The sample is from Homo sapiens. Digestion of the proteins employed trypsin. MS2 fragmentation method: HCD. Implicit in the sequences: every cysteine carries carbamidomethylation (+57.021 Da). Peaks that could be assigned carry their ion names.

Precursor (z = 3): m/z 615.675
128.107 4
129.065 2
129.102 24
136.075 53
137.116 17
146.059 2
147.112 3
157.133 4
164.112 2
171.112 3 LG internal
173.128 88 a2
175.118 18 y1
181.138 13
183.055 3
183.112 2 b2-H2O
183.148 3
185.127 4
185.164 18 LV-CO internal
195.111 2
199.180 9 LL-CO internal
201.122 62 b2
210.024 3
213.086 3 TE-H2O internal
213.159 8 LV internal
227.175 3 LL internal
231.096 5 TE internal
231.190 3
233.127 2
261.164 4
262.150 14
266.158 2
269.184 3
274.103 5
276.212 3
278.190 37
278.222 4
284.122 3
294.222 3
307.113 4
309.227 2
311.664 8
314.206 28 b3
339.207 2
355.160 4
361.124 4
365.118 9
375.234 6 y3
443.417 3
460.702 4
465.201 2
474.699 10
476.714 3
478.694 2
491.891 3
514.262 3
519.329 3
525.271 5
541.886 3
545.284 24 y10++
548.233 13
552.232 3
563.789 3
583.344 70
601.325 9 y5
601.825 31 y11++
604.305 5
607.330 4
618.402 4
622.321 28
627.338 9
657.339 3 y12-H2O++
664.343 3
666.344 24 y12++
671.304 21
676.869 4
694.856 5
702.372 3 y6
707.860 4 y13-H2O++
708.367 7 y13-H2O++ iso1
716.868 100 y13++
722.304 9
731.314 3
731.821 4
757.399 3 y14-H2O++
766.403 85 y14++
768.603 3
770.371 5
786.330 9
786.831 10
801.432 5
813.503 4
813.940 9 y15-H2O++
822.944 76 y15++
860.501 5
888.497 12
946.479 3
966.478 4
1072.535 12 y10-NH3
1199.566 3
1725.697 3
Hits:
* SLLVTELGSSRTPETVR: very strong
Matched intensity: 54%
Bonds covered: 10 of 16
Precursor neutral mass: 1844.003 Da
Stretches of unproven order: S1-L2, G8-R11, P13-E14, T15-V16